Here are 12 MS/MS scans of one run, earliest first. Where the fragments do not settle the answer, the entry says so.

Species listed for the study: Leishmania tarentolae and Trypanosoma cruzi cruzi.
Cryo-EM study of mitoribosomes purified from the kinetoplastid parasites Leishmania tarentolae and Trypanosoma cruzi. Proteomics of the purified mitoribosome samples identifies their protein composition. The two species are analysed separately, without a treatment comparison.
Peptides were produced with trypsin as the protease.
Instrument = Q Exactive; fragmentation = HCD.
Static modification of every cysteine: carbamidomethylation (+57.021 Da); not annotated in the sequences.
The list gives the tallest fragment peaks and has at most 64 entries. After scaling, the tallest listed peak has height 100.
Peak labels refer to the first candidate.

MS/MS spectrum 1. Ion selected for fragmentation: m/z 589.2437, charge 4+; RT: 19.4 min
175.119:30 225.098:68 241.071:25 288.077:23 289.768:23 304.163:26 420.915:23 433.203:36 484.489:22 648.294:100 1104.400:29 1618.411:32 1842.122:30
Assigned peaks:
* 175.119 = y1
* 304.163 = y2
* 433.203 = y3
* 648.294 = y5
* 225.098 = b2
Call: SHSAAEDEHHSDSASSASQEER (prob. 0.60)
Neutral mass: 2352.946 Da

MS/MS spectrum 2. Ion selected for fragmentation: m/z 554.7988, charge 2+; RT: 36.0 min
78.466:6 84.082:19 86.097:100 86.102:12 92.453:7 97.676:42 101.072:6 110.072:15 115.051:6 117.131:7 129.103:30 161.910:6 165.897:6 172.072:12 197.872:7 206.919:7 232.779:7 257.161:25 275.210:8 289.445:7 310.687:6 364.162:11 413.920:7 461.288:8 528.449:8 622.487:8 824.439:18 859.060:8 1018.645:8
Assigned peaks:
* 275.210 = y2
* 461.288 = y3
* 824.439 = y6
* 115.051 = b2
* 172.072 = b3
* 129.103 = y1-H2O
* 364.162 = int. PEH
* 84.082 = immonium K-NH3
* 86.097 = immonium L/I
* 110.072 = immonium H
Call: GGGLPEHWKK (prob. 0.99)
PTMs: none
Chemical formula: C51H77N15O13
Bonds covered: 5 of 9
Organism: Leishmania tarentolae
Neutral mass: 1107.583 Da

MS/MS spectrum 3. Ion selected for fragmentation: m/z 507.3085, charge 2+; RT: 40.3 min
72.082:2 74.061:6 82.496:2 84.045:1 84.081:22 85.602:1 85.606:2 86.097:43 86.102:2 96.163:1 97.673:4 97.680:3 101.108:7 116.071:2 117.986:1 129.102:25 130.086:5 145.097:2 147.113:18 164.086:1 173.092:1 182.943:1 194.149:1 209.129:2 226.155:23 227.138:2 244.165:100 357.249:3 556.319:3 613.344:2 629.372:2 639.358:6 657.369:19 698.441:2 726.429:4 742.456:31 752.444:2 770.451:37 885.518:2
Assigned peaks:
* 147.113 = y1
* 244.165 = y2
* 357.249 = y3
* 556.319 = b5
* 657.369 = b6
* 770.451 = b7
* 129.102 = y1-H2O
* 130.086 = y1-NH3
* 226.155 = y2-H2O
* 227.138 = y2-NH3
* 639.358 = b6-H2O
* 752.444 = b7-H2O
* 629.372 = a6
* 742.456 = a7
* 145.097 = int. AT-CO
* 173.092 = int. AT
* 74.061 = immonium T
* 84.045 = immonium Q-NH3
* 84.081 = immonium K-NH3
* 86.097 = immonium L/I
* 101.108 = immonium K
Call: RSQLATIPK (prob. 0.98)
PTMs: none
Chemical formula: C44H80N14O13
Bonds covered: 4 of 8
Organism: Leishmania tarentolae
Neutral mass: 1012.602 Da

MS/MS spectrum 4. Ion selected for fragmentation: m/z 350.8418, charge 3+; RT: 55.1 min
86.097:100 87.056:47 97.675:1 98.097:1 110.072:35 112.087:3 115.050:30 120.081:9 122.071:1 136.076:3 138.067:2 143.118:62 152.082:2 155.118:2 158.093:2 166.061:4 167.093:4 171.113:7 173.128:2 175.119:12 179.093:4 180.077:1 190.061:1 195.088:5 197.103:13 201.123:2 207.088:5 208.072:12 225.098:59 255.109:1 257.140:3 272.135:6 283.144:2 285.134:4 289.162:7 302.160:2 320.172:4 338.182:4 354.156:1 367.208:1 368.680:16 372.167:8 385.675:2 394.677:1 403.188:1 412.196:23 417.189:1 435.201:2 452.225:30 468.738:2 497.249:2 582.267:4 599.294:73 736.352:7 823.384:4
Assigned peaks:
* 175.119 = y1
* 289.162 = y2
* 736.352 = y5
* 368.680 = y5(2+)
* 823.384 = y6
* 412.196 = y6(2+)
* 468.738 = y7(2+)
* 497.249 = y8(2+)
* 115.050 = b2
* 452.225 = b5
* 599.294 = b6
* 158.093 = y1-NH3
* 272.135 = y2-NH3
* 435.201 = y3-NH3
* 582.267 = y4-NH3
* 403.188 = y6-H2O(2+)
* 87.056 = a2
* 143.118 = int. GL-CO
* 171.113 = int. GL
* 173.128 = int. LS-CO
* 197.103 = int. SH-CO
* 201.123 = int. LS
* 207.088 = int. SH-H2O
* 225.098 = int. SH
* 257.140 = int. HF-CO
* 285.134 = int. HF
* 320.172 = int. LSH-H2O
* 338.182 = int. LSH
* 354.156 = int. SHF-H2O
* 372.167 = int. SHF
* 86.097 = immonium L/I
* 110.072 = immonium H
* 112.087 = immonium R-NH3
* 120.081 = immonium F
* 136.076 = immonium Y
Call: GGLSHFYNR (prob. 0.99)
PTMs: none
Chemical formula: C47H67N15O13
Bonds covered: 8 of 8
Organism: Leishmania tarentolae
Neutral mass: 1049.504 Da

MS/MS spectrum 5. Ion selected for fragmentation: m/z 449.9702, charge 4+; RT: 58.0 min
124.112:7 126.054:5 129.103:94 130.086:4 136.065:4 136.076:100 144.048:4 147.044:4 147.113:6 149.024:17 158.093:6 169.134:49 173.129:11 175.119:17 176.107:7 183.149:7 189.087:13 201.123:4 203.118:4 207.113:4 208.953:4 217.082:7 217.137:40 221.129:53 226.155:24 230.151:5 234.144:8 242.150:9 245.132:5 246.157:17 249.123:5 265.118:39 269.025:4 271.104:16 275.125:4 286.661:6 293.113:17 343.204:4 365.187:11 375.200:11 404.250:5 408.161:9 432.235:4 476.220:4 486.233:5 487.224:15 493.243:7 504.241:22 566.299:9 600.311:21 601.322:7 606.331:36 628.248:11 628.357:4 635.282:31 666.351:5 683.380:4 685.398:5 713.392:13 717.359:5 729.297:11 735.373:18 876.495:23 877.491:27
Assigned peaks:
* 271.104 = y2
* 408.161 = y3
* 628.248 = y5
* 729.297 = y6
* 249.123 = b2
* 221.129 = a2
* 136.076 = immonium Y
Call: TFTKDKTVFTGYHHD (prob. 0.90)
PTMs: none
Chemical formula: C82H117N21O25
Bonds covered: 5 of 14
Organism: Leishmania tarentolae
Neutral mass: 1795.852 Da

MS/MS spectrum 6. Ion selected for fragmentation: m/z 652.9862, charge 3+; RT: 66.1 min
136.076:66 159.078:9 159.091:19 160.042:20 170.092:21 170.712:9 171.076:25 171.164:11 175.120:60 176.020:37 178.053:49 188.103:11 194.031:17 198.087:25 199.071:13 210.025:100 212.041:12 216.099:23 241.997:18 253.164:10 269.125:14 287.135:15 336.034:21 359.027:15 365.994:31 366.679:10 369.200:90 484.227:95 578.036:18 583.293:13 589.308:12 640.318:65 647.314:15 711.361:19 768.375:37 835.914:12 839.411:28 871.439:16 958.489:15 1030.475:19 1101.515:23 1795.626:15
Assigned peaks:
* 175.120 = y1
* 369.200 = y3
* 484.227 = y4
* 583.293 = y5
* 640.318 = y6
* 711.361 = y7
* 768.375 = y8
* 839.411 = y9
* 835.914 = y16(2+)
* 871.439 = y17(2+)
* 216.099 = b2
* 287.135 = b3
* 198.087 = b2-H2O
* 199.071 = b2-NH3
* 269.125 = b3-H2O
* 1030.475 = b9-NH3
* 1101.515 = b10-NH3
* 188.103 = a2
* 647.314 = precursor-NH3(3+)
* 159.078 = int. SA
* 136.076 = immonium Y
* 159.091 = immonium W
Call: QSAYWRPSAAAGAGVDGHR (prob. 0.99)
PTMs: none
Chemical formula: C84H125N29O26
Bonds covered: 10 of 18
Organism: Leishmania tarentolae
Neutral mass: 1955.937 Da

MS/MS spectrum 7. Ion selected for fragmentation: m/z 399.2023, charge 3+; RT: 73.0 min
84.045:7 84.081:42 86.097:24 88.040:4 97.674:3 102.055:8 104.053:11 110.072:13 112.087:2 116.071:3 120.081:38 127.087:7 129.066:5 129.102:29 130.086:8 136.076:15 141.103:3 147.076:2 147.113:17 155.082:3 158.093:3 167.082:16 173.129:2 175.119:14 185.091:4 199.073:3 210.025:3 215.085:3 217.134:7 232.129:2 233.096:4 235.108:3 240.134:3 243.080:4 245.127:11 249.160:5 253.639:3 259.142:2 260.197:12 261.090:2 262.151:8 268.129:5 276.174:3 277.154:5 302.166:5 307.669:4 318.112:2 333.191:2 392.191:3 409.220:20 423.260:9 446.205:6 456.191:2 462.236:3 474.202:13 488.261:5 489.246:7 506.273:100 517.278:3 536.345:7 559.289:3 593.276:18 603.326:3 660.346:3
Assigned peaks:
* 175.119 = y1
* 262.151 = y2
* 409.220 = y3
* 506.273 = y4
* 253.639 = y4(2+)
* 603.326 = y5
* 302.166 = y5(2+)
* 660.346 = y6
* 276.174 = b2
* 593.276 = b5
* 158.093 = y1-NH3
* 245.127 = y2-NH3
* 392.191 = y3-NH3
* 488.261 = y4-H2O
* 489.246 = y4-NH3
* 259.142 = b2-NH3
* 127.087 = int. GP-CO
* 155.082 = int. GP
* 233.096 = int. EM-CO
* 235.108 = int. FS
* 243.080 = int. EM-H2O
* 261.090 = int. EM
* 318.112 = int. EMG
* 446.205 = int. KEMG
* 84.045 = immonium E-H2O
* 84.081 = immonium K-NH3
* 102.055 = immonium E
* 104.053 = immonium M
* 112.087 = immonium R-NH3
* 120.081 = immonium F
Call: FKEMGPPFSR (prob. 0.98)
PTMs: none
Chemical formula: C55H82N14O14S
Bonds covered: 7 of 9
Neutral mass: 1194.585 Da

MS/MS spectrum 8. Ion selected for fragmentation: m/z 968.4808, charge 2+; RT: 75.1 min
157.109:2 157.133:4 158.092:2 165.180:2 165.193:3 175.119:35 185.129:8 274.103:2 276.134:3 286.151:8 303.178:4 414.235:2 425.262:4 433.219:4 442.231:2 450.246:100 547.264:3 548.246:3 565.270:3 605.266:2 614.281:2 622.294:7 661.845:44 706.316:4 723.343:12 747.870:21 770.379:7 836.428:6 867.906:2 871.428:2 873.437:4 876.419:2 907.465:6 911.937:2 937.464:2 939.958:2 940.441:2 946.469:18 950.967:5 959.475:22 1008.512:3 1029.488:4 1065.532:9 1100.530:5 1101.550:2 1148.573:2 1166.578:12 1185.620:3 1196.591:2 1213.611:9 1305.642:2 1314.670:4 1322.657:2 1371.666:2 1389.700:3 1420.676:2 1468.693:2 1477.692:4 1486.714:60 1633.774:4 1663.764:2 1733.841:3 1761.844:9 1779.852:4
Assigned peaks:
* 175.119 = y1
* 303.178 = y2
* 450.246 = y3
* 565.270 = y4
* 622.294 = y5
* 723.343 = y6
* 836.428 = y7
* 907.465 = y8
* 1008.512 = y9
* 1065.532 = y10
* 1166.578 = y11
* 661.845 = y12(2+)
* 747.870 = y14(2+)
* 876.419 = y17(2+)
* 911.937 = y18(2+)
* 185.129 = b2
* 442.231 = b5
* 614.281 = b7
* 770.379 = b8
* 871.428 = b9
* 1029.488 = b11
* 1100.530 = b12
* 1213.611 = b13
* 1314.670 = b14
* 1486.714 = b16
* 1633.774 = b17
* 1761.844 = b18
* 157.109 = y1-H2O
* 158.092 = y1-NH3
* 286.151 = y2-NH3
* 433.219 = y3-NH3
* 547.264 = y4-H2O
* 548.246 = y4-NH3
* 605.266 = y5-NH3
* 706.316 = y6-NH3
* 1148.573 = y11-H2O
* 1420.676 = y13-NH3
* 1477.692 = y14-NH3
* 1663.764 = y16-NH3
* 867.906 = y17-NH3(2+)
* 1196.591 = b13-NH3
* 1468.693 = b16-H2O
* 157.133 = a2
* 414.235 = a5
* 1185.620 = a13
* 1733.841 = a18
* 959.475 = precursor-H2O(2+)
* 274.103 = int. TGD
* 276.134 = int. FQ
Call: LAAGEGDRTGTAITGDFQR (prob. 0.99)
PTMs: none
Chemical formula: C80H130N26O30
Bonds covered: 15 of 18
Organism: Leishmania tarentolae
Neutral mass: 1934.947 Da

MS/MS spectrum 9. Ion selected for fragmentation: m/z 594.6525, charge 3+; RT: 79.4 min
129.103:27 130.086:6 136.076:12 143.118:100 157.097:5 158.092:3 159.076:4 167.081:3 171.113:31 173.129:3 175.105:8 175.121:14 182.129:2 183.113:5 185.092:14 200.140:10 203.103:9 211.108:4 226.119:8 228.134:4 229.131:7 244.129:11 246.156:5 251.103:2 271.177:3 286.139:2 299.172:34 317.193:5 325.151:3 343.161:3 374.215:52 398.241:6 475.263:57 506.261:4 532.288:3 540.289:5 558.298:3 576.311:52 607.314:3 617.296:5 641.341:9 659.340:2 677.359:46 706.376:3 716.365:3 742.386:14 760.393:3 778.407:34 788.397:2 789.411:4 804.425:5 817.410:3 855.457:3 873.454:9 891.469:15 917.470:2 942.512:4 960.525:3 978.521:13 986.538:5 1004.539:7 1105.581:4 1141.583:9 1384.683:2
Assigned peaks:
* 175.121 = y1
* 246.156 = y2
* 317.193 = y3
* 374.215 = y4
* 475.263 = y5
* 576.311 = y6
* 677.359 = y7
* 778.407 = y8
* 978.521 = y10
* 1141.583 = y11
* 742.386 = y14(2+)
* 171.113 = b2
* 299.172 = b3
* 398.241 = b4
* 804.425 = b7
* 1004.539 = b9
* 1105.581 = b10
* 158.092 = y1-NH3
* 229.131 = y2-NH3
* 558.298 = y6-H2O
* 760.393 = y8-H2O
* 873.454 = b8-H2O
* 986.538 = b9-H2O
* 143.118 = a2
* 271.177 = a3
* 891.469 = precursor(2+)
* 159.076 = int. TG
* 185.092 = int. TT-H2O
* 200.140 = int. QV-CO
* 203.103 = int. TT
* 228.134 = int. QV
* 244.129 = int. DK
* 251.103 = int. YS
* 343.161 = int. QVD
* 506.261 = int. VDKY
* 136.076 = immonium Y
Call: GIQVDKYSLTTTTGAAR (prob. 0.99)
PTMs: none
Chemical formula: C76H128N22O27
Bonds covered: 13 of 16
Organism: Leishmania tarentolae
Neutral mass: 1780.936 Da

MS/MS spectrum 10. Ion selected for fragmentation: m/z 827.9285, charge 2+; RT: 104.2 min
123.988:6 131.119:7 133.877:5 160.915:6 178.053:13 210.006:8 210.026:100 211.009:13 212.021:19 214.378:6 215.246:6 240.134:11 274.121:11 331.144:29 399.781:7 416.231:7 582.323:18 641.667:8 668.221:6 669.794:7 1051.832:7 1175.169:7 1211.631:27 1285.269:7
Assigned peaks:
* 1211.631 = y10
* 274.121 = b2
* 331.144 = b3
Call: LCGLPLEKSEAYFK (prob. 0.60)
Neutral mass: 1653.842 Da

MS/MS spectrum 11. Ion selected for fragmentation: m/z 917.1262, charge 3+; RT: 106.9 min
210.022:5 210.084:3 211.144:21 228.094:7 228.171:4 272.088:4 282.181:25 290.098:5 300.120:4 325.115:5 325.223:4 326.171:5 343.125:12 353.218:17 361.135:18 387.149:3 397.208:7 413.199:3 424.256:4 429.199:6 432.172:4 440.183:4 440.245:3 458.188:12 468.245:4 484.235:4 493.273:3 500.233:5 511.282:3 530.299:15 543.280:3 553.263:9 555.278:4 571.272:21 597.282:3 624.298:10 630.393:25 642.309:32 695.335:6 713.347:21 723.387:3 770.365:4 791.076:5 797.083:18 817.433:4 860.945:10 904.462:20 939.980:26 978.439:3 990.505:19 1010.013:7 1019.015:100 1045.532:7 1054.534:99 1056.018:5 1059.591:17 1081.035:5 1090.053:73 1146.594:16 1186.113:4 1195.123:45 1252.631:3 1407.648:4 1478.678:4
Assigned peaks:
* 630.393 = y5
* 1059.591 = y9
* 530.299 = y9(2+)
* 723.387 = y13(2+)
* 817.433 = y15(2+)
* 860.945 = y16(2+)
* 904.462 = y17(2+)
* 939.980 = y18(2+)
* 990.505 = y19(2+)
* 1019.015 = y20(2+)
* 1054.534 = y21(2+)
* 1090.053 = y22(2+)
* 1146.594 = y23(2+)
* 1195.123 = y24(2+)
* 1252.631 = y25(2+)
* 361.135 = b4
* 458.188 = b5
* 571.272 = b6
* 642.309 = b7
* 713.347 = b8
* 770.365 = b9
* 1010.013 = y20-H2O(2+)
* 1045.532 = y21-H2O(2+)
* 1186.113 = y24-H2O(2+)
* 343.125 = b4-H2O
* 440.183 = b5-H2O
* 553.263 = b6-H2O
* 624.298 = b7-H2O
* 695.335 = b8-H2O
* 543.280 = a6
* 211.144 = int. PL
* 272.088 = int. SSD-H2O
* 282.181 = int. PLA
* 290.098 = int. SSD
* 300.120 = int. SDP
* 326.171 = int. DPL
* 353.218 = int. PLAA
* 387.149 = int. SSDP
* 397.208 = int. DPLA
Call: ASSDPLAAGTASSSTGTLDSRADTLLQR (prob. 0.99)
PTMs: none
Chemical formula: C111H189N35O46
Bonds covered: 14 of 27
Organism: Leishmania tarentolae
Neutral mass: 2748.357 Da

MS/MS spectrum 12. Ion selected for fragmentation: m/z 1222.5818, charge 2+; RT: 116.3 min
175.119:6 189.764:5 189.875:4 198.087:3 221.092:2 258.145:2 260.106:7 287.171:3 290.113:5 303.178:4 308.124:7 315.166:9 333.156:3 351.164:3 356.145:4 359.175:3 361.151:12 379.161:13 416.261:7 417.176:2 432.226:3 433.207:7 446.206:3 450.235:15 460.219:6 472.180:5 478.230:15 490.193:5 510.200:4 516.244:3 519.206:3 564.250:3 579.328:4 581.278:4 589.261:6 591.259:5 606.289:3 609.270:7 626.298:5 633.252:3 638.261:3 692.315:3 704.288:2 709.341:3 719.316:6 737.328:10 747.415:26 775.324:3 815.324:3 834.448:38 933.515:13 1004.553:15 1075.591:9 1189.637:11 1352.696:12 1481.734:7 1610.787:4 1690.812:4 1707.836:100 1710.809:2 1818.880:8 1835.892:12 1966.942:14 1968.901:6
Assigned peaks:
* 175.119 = y1
* 303.178 = y2
* 416.261 = y3
* 579.328 = y4
* 747.415 = y6
* 834.448 = y7
* 933.515 = y8
* 1004.553 = y9
* 1075.591 = y10
* 1189.637 = y11
* 1352.696 = y12
* 1481.734 = y13
* 1610.787 = y14
* 1707.836 = y15
* 1835.892 = y16
* 1966.942 = y17
* 221.092 = b2
* 308.124 = b3
* 379.161 = b4
* 478.230 = b5
* 609.270 = b6
* 737.328 = b7
* 1690.812 = y15-NH3
* 1818.880 = y16-NH3
* 290.113 = b3-H2O
* 361.151 = b4-H2O
* 460.219 = b5-H2O
* 591.259 = b6-H2O
* 719.316 = b7-H2O
* 351.164 = a4
* 450.235 = a5
* 581.278 = a6
* 258.145 = int. SAV
* 260.106 = int. MQ
* 315.166 = int. GSAV
* 356.145 = int. PEE
* 359.175 = int. VMQ
* 519.206 = int. PEEY
* 633.252 = int. PEEYN
* 704.288 = int. PEEYNA
Call: YGSAVMQPEEYNAAVSPAYLQR (prob. 0.99)
PTMs: none
Chemical formula: C108H162N28O35S
Bonds covered: 19 of 21
Organism: Leishmania tarentolae
Neutral mass: 2443.149 Da